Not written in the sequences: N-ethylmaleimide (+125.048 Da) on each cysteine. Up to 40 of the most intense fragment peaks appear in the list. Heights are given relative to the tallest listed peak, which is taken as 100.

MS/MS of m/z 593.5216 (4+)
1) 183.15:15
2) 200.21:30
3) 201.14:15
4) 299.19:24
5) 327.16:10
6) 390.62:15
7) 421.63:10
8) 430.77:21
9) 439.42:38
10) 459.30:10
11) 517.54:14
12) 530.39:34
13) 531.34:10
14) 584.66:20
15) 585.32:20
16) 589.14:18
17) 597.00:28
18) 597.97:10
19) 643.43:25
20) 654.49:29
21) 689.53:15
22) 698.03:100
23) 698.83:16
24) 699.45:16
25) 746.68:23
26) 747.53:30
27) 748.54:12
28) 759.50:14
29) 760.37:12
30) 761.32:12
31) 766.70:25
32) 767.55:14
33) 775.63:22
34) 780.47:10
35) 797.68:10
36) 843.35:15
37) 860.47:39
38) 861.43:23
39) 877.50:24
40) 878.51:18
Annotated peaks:
y12²⁺ 698.03
b7-H2O or y8-NH3 860.47
y8²⁺ 439.42
y5 530.39
y13²⁺ 747.53
y11²⁺ 654.49
y10²⁺ 597.00
y6 643.43
y8 877.50
prec-H2O⁴⁺ 589.14
y7 780.47
y5 iso1 531.34
y4 459.30
Best match: QM[+15.9949]EKDETVSDCSPHIANIGR, probability 0.99
Formula: C96H155N29O37S2
Precursor error: -0.3 ppm
Bond coverage: 9 of 19
Observed mass: 2370.057 Da
Residues the ladder does not order: Q1-T7, C11-S12, N17-R20

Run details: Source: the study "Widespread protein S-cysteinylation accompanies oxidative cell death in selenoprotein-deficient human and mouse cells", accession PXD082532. Species in the dataset: Homo sapiens and Mus musculus. Recorded for this sample: extract: in-gel tryptic digest. Peptides were produced with trypsin as the protease. Acquisition: HCD on Orbitrap Fusion Lumos. The fragment scans are low resolution (about ±0.5 m/z).